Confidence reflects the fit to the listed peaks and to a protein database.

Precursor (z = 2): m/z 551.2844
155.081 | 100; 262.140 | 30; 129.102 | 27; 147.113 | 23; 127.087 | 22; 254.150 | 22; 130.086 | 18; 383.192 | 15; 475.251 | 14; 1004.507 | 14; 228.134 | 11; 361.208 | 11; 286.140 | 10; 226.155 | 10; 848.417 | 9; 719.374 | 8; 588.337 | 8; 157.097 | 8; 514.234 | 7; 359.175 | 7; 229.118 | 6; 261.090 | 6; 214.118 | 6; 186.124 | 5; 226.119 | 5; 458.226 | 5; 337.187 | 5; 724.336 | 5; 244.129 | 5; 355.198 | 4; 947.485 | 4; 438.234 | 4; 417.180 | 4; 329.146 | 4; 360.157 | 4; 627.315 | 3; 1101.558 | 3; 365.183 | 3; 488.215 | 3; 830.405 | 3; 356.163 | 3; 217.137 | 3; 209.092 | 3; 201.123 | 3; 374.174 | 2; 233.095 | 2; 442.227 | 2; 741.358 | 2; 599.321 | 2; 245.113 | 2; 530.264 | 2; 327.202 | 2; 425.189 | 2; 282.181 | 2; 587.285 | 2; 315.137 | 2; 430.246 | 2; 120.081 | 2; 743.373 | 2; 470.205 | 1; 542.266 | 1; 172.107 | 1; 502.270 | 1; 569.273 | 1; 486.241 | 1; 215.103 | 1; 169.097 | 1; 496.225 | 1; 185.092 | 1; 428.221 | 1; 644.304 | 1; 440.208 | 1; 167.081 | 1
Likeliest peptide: PGVEMLNVDK (prob. 99%)
Molecular formula: C47H80N12O16S
Precursor mass error: +0.6 ppm
Intensity explained: 91%
Protein match: LOW QUALITY PROTEIN: 60S ribosomal protein L4 (LOC118281114, A0A9R0F2P5)
Location: 223-232
Organism: Spodoptera frugiperda
Neutral mass: 1100.554 Da
Order not fixed by the main ion series: none
Annotation:
a2 127.087
y1-H2O 129.102
y1-NH3 130.086
y1 147.113
b2 155.081
GV internal 157.097
NV-CO internal 186.124
VE-CO internal 201.123
NV internal 214.118
VD internal 215.103
a3 226.155
LN internal 228.134
VE internal 229.118
EM-CO internal 233.095
y2-H2O 244.129
y2-NH3 245.113
b3 254.150
EM internal 261.090
y2 262.140
GVE internal 286.140
LNV internal 327.202
NVD internal 329.146
a4 355.198
EML-H2O internal 356.163
MLN internal 359.175
VEM internal 360.157
y3 361.208
b4-H2O 365.183
EML internal 374.174
b4 383.192
GVEM internal 417.180
LNVD internal 442.227
y4-NH3 458.226
y4 475.251
a5 486.241
EMLN internal 488.215
b5-H2O 496.225
b5 514.234
y5 588.337
a6 599.321
b6 627.315
y6 719.374
b7-NH3 724.336
b7 741.358
y7-H2O 830.405
y7 848.417
y8 947.485
y9 1004.507
prec 1101.558

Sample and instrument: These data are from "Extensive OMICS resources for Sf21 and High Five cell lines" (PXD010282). The study's record names Spodoptera frugiperda and Trichoplusia ni. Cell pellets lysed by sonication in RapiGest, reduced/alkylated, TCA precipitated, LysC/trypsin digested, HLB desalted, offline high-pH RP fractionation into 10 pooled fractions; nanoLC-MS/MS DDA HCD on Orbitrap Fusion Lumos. The sample: strain: Sf21; material: cells; extract: tryptic peptides, high pH reversed-phase prefractionated; method: MaxQuant Andromeda peak list, HCD FTMS. Protein digestion was performed with trypsin. Fragment m/z values are singly charged equivalents where a charge could be assigned, and as recorded otherwise.